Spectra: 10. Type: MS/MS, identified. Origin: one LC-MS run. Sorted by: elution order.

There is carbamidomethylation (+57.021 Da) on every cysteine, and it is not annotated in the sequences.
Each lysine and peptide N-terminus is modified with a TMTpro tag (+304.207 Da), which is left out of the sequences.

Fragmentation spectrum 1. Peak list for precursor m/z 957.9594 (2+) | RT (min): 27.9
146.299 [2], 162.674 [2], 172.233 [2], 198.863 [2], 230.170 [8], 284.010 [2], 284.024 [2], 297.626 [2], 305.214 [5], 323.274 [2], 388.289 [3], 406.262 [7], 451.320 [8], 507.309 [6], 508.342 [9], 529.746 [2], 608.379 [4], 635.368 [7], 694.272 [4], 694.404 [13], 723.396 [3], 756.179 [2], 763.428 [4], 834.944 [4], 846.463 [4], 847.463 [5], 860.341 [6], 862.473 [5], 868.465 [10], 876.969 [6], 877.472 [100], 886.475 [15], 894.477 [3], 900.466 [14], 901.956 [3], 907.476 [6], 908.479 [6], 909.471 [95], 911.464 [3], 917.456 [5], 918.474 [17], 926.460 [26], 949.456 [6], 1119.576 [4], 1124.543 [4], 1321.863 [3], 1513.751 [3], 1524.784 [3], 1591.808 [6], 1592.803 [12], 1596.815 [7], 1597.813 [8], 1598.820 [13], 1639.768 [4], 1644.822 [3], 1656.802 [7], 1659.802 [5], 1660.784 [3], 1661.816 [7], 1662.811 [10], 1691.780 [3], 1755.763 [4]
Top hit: TTQSGQM[Oxidation]S[Phospho]GEGK
Estimated probability: 90%
Intensity explained: 13%
Matched peaks:
mz,ion
694.404,y4
508.342,y2
451.320,y1
406.262,b1
635.368,b3
908.479,b6 iso1
507.309,b2
907.476,b6
305.214,whole tag
763.428,y5-H3PO4

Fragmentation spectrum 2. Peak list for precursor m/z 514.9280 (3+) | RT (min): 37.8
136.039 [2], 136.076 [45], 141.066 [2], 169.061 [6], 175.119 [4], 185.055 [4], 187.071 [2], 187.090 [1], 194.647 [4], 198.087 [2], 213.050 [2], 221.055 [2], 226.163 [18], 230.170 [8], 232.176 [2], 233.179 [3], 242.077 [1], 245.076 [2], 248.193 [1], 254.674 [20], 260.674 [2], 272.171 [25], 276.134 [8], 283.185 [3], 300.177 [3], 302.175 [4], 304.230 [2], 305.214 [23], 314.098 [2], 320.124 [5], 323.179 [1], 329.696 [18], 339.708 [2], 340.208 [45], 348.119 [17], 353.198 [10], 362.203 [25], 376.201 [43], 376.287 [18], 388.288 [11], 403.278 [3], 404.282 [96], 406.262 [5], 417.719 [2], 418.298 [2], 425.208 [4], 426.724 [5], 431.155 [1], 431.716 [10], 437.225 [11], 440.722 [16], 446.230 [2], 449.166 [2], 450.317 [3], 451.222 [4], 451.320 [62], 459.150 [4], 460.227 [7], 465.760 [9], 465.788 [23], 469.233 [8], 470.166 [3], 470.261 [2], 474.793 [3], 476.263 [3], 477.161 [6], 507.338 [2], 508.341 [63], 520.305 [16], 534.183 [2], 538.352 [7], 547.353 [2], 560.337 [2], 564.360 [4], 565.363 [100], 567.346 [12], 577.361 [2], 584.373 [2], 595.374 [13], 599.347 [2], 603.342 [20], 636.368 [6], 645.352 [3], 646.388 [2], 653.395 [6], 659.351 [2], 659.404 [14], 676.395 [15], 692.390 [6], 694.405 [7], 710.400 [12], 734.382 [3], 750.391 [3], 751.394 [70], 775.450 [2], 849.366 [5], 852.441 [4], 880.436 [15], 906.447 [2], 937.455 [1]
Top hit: VYS[Phospho]DEGGK
Estimated probability: 99%
Intensity explained: 53%
Matched peaks:
mz,ion
565.363,y3
404.282,b1
751.394,b4-H3PO4
508.341,y2
451.320,y1
136.076,immonium Y
305.214,whole tag
254.674,y2++
376.287,a1
226.163,y1++
676.395,y4-H2O
880.436,b5-H3PO4
567.346,b2
694.405,y4
636.368,b3-H3PO4
169.061,internal-EG-H2O
849.366,b4
283.185,y3++
187.071,internal-EG
547.353,y3-H2O
245.076,internal-DE
937.455,b6-H3PO4

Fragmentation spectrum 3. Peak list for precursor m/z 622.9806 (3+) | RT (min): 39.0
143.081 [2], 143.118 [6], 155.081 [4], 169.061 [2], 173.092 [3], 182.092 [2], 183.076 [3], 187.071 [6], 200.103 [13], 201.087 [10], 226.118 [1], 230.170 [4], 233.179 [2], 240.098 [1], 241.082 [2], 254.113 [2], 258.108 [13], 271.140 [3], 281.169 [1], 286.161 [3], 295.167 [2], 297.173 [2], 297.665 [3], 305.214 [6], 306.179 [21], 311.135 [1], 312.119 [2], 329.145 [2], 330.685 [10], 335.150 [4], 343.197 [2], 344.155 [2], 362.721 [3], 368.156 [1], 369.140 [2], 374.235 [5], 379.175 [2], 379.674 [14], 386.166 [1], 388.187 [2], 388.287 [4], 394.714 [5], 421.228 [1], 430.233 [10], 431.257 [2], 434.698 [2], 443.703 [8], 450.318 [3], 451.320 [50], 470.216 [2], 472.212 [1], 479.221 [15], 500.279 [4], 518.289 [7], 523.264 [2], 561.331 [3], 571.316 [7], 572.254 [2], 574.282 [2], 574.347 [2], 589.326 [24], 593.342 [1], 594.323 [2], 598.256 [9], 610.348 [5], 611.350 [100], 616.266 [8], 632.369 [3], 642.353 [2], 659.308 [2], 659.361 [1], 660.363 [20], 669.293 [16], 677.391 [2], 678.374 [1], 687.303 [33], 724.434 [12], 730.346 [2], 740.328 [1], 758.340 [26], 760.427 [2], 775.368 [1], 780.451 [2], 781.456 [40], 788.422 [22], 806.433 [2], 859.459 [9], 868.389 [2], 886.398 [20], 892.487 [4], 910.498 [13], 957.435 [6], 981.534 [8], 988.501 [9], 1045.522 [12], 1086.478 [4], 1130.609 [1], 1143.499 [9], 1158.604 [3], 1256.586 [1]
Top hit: S[Phospho]GSAAQAEGLCK
Estimated probability: 99%
Intensity explained: 77%
Matched peaks:
mz,ion
611.350,y2
451.320,y1
781.456,y4
687.303,b4
758.340,b5
589.326,b4-H3PO4
788.422,b6-H3PO4
306.179,y2++
886.398,b6
660.363,b5-H3PO4
669.293,b4-H2O
200.103,internal-AQ
258.108,internal-AEG
910.498,y5
724.434,y3
1045.522,b9-H3PO4
201.087,internal-AE
1143.499,b9
598.256,b3-H2O
859.459,b7-H3PO4
988.501,b8-H3PO4
616.266,b3
981.534,y6
518.289,b3-H3PO4
305.214,whole tag
187.071,internal-EG
957.435,b7
1086.478,b8
892.487,y5-H2O
183.076,internal-AE-H2O
173.092,internal-AE-CO
271.140,internal-AAQ
362.721,y3++
297.665,y2-NH3++
1158.604,b10-H3PO4
594.323,y2-NH3
329.145,internal-QAE
659.308,a4
431.257,b2-H3PO4
169.061,internal-EG-H2O
730.346,a5
143.081,internal-AA
868.389,b6-H2O
740.328,b5-H2O
1256.586,b10
311.135,internal-QAE-H2O
593.342,y2-H2O
472.212,b1
240.098,internal-AEG-H2O
386.166,internal-QAEG

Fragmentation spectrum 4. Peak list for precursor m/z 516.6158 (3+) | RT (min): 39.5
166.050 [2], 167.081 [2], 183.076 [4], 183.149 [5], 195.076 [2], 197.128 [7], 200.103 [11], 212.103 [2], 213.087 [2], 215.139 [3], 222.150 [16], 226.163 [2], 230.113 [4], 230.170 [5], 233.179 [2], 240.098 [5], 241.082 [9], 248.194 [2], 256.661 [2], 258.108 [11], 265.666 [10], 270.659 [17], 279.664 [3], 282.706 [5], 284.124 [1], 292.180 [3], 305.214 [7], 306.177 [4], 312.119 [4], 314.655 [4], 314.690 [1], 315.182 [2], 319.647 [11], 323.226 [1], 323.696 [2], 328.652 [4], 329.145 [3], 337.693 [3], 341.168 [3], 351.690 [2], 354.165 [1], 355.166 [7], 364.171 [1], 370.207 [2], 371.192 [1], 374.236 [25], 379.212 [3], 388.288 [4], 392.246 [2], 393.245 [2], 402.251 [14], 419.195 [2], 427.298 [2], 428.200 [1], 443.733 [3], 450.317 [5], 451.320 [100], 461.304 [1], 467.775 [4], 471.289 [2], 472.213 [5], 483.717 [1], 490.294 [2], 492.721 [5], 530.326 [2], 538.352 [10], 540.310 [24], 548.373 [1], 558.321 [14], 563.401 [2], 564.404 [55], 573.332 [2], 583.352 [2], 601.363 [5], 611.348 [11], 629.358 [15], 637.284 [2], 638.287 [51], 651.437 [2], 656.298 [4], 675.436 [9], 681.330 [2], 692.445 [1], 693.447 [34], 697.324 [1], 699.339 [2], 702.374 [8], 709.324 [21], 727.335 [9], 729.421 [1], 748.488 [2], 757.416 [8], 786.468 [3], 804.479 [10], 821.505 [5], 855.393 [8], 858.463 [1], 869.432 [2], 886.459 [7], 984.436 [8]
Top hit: S[Phospho]PSAQELK
Estimated probability: 99%
Intensity explained: 59%
Matched peaks:
mz,ion
451.320,y1
564.404,y2
638.287,b3-H2O
693.447,y3
709.324,b4-H2O
629.358,b4-H3PO4
402.251,y4-H2O++
558.321,b3-H3PO4
258.108,internal-QE
200.103,internal-AQ
804.479,y4-NH3
727.335,b4
675.436,y3-H2O
757.416,b5-H3PO4
855.393,b5
984.436,b6
886.459,b6-H3PO4
305.214,whole tag
240.098,internal-QE-H2O
282.706,y2++
821.505,y4
472.213,b1
656.298,b3
230.113,internal-QE-CO
329.145,internal-AQE
699.339,a4
490.294,y6++
226.163,y1++
471.289,b2-H3PO4
371.192,internal-QEL

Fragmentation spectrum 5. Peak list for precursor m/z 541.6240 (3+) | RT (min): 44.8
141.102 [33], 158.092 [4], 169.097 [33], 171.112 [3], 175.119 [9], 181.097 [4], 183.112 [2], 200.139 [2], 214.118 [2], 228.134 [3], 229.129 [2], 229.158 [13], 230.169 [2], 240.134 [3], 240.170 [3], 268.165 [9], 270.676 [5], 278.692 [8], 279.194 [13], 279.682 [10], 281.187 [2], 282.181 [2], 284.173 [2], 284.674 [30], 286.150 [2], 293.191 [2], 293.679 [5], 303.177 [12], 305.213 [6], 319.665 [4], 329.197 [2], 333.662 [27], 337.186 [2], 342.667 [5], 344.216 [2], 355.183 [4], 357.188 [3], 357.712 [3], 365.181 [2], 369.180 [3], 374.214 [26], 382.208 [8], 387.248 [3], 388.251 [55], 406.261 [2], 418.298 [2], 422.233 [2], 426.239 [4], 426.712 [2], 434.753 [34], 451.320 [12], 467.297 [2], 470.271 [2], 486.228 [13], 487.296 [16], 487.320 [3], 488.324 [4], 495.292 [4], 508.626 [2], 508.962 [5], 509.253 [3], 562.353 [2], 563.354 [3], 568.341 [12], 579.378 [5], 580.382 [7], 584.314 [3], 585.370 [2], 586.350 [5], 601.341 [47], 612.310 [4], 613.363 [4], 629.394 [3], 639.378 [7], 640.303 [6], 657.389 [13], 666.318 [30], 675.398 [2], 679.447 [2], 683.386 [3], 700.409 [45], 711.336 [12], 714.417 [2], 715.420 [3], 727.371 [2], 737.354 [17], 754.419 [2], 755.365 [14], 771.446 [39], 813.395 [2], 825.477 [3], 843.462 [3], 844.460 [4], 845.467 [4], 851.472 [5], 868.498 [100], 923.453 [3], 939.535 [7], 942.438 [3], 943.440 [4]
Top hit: T[Phospho]PTAPAVNLAGAR
Estimated probability: 99%
Intensity explained: 62%
Matched peaks:
mz,ion
868.498,y9
601.341,y6
700.409,y7
771.446,y8
434.753,y9++
169.097,internal-AP
141.102,internal-AP-CO
666.318,b3-H2O
374.214,y4
737.354,b4-H2O
487.296,y5
755.365,b4
657.389,b4-H3PO4
486.228,b1
303.177,y3
175.119,y1
268.165,internal-PAV
382.208,internal-PAVN
939.535,y10
305.213,whole tag
586.350,b3-H3PO4
851.472,y9-NH3
508.962,p-H3PO4+++
495.292,internal-PAVNL
426.239,y9-NH3++
158.092,y1-NH3
584.314,y6-NH3
357.188,y4-NH3
240.134,internal-APA
171.112,internal-AV
825.477,b6-H3PO4
683.386,y7-NH3
228.134,internal-NL
923.453,b6
286.150,y3-NH3
214.118,internal-VN
727.371,a4
754.419,y8-NH3
200.139,internal-NL-CO
470.271,y10++
229.129,y2-NH3

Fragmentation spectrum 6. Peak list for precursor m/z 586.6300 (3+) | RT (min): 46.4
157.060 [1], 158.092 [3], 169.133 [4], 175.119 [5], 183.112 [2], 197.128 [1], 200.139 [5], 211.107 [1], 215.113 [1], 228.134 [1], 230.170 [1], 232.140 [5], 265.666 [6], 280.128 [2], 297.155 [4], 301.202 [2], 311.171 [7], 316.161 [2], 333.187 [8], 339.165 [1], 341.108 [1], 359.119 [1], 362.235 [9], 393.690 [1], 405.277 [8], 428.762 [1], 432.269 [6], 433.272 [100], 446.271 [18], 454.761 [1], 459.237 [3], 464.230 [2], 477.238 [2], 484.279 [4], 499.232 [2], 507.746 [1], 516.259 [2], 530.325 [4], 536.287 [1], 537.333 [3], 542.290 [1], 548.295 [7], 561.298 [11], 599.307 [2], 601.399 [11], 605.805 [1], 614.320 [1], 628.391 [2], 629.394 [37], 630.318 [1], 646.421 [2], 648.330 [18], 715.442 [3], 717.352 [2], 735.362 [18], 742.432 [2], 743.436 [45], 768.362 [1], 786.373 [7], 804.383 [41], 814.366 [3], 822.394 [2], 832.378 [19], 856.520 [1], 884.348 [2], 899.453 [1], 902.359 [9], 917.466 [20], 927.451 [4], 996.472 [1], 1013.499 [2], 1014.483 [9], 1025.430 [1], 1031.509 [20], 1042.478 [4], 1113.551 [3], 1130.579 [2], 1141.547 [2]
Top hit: GAPVNIS[Phospho]SSDLTGR
Estimated probability: 95%
Intensity explained: 78%
Matched peaks:
mz,ion
433.272,b2
743.436,b5
804.383,y8-H3PO4
629.394,b4
917.466,y9-H3PO4
1031.509,y10-H3PO4
446.271,y4
735.362,y7
648.330,y6
601.399,a4
561.298,y5
902.359,y8
362.235,b1
405.277,a2
333.187,y3
311.171,internal-PVN
232.140,y2
200.139,internal-NI-CO
175.119,y1
169.133,internal-PV-CO
530.325,b3
715.442,a5
459.237,y9-H3PO4++
158.092,y1-NH3
516.259,y10-H3PO4++
717.352,y7-H2O
884.348,y8-H2O
316.161,y3-NH3
1130.579,y11-H3PO4
215.113,y2-NH3
856.520,b6
197.128,internal-PV
630.318,y6-H2O
228.134,internal-NI
614.320,y12-H3PO4++

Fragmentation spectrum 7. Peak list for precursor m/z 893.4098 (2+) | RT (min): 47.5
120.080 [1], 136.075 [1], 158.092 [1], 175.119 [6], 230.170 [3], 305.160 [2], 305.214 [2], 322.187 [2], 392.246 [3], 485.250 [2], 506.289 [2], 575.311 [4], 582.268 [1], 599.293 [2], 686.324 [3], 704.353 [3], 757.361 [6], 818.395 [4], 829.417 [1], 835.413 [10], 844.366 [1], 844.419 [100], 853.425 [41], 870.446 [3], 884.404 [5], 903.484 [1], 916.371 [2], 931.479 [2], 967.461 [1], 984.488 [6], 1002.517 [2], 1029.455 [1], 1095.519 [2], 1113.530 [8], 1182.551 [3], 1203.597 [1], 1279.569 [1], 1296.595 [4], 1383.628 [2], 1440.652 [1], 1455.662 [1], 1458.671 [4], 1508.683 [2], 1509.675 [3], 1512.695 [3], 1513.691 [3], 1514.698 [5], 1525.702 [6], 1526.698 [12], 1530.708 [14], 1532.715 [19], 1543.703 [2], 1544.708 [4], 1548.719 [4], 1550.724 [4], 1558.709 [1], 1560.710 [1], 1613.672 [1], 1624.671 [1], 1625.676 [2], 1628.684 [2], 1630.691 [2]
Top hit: SNS[Phospho]ENIASNYFR
Estimated probability: 99%
Intensity explained: 66%
Matched peaks:
mz,ion
844.419,p-H3PO4++
853.425,y7-NH3
1113.530,y9
984.488,y8
175.119,y1
757.361,y6
884.404,p-H2O++
818.395,b5-H3PO4
575.311,b3-H3PO4
1296.595,y11-H3PO4
392.246,b1
686.324,y5
870.446,y7
1182.551,y10-H3PO4
704.353,b4-H3PO4
506.289,b2
1002.517,b7-H3PO4
305.160,y2-NH3
931.479,b6-H3PO4
305.214,whole tag
599.293,y4
485.250,y3
916.371,b5
1095.519,y9-H2O
322.187,y2
136.075,immonium Y
1203.597,b9-H3PO4
120.080,immonium F
158.092,y1-NH3
967.461,y8-NH3
582.268,y4-NH3
1029.455,b6

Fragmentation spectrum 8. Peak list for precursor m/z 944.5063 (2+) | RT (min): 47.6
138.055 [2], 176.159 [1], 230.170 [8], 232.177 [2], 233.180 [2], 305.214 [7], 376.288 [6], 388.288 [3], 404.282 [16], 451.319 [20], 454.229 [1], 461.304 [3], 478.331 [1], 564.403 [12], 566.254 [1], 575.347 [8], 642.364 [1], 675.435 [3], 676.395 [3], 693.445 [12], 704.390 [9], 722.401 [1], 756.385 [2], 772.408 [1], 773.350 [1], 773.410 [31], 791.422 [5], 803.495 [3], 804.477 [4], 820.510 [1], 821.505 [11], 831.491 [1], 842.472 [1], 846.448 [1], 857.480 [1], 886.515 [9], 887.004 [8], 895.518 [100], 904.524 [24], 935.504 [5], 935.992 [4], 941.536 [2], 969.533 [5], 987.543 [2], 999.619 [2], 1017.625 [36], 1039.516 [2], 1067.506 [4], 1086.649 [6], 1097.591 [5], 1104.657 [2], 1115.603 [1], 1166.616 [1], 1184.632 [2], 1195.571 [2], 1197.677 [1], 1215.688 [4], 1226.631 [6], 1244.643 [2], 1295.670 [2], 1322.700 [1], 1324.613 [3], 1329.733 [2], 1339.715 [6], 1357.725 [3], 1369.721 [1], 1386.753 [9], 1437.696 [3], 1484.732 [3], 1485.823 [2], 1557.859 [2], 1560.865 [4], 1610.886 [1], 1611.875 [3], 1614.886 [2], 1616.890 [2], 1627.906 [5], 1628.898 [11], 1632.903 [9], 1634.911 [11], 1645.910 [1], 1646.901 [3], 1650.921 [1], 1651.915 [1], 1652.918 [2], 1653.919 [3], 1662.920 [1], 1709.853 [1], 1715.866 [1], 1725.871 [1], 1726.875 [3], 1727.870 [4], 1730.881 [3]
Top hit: VGNES[Phospho]PVQELK
Estimated probability: 99%
Intensity explained: 67%
Matched peaks:
mz,ion
895.518,p-H3PO4++
1017.625,y6
773.410,b5-H3PO4
451.319,y1
404.282,b1
564.403,y2
693.445,y3
821.505,y4
1386.753,y10-H3PO4
704.390,b4
575.347,b3
305.214,whole tag
1339.715,b10-H3PO4
376.288,a1
1086.649,y7-H3PO4
1226.631,b9-H3PO4
1097.591,b8-H3PO4
935.504,p-H2O++
969.533,b7-H3PO4
804.477,y4-NH3
935.992,p-NH3++
1067.506,b7
1215.688,y8-H3PO4
676.395,a4
1324.613,b9
1484.732,y10
461.304,b2
1437.696,b10
675.435,y3-H2O
803.495,y4-H2O
999.619,y6-H2O
1329.733,y9-H3PO4
1195.571,b8
1039.516,a7
1184.632,y7
1166.616,y7-H2O
454.229,internal-PVQE

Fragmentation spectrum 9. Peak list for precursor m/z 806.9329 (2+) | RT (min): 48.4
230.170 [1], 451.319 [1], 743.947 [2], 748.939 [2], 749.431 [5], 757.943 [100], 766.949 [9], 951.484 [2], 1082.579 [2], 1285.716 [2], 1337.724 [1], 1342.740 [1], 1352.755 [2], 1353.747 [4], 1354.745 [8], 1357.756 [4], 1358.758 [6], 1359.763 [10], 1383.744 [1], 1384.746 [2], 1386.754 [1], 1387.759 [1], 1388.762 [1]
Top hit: YS[Phospho]REELK
Estimated probability: 90%
Intensity explained: 61%
Matched peaks:
mz,ion
757.943,p-H3PO4++
951.484,b5-H3PO4
451.319,y1

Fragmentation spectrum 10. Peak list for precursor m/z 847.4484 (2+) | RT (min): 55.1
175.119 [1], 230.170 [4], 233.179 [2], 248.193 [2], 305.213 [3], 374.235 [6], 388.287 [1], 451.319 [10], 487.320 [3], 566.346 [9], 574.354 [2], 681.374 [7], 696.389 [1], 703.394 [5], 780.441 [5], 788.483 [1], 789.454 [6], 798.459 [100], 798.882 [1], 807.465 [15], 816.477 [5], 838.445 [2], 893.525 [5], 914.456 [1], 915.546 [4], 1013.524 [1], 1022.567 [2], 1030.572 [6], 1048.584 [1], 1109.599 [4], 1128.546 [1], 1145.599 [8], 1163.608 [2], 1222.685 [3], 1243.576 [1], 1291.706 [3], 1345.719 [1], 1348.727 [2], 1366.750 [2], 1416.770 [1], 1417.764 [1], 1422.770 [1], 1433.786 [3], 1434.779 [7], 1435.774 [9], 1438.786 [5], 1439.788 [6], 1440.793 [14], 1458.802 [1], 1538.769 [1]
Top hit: S[Phospho]LSELVDDK
Estimated probability: 99%
Intensity explained: 64%
Matched peaks:
mz,ion
798.459,p-H3PO4++
451.319,y1
566.346,y2
1145.599,b8-H3PO4
681.374,y3
1030.572,b7-H3PO4
780.441,y4
816.477,b5-H3PO4
703.394,b4-H3PO4
893.525,y5
915.546,b6-H3PO4
1109.599,y7
305.213,whole tag
487.320,b2-H3PO4
1222.685,y8
1022.567,y6
838.445,p-H2O++
574.354,b3-H3PO4
1013.524,b6
1243.576,b8
914.456,b5
1128.546,b7

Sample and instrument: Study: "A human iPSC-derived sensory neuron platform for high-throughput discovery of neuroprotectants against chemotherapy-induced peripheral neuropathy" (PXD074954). The sample originates from Homo sapiens. Proteins were cut into peptides with trypsin. Acquisition: HCD on Orbitrap Ascend.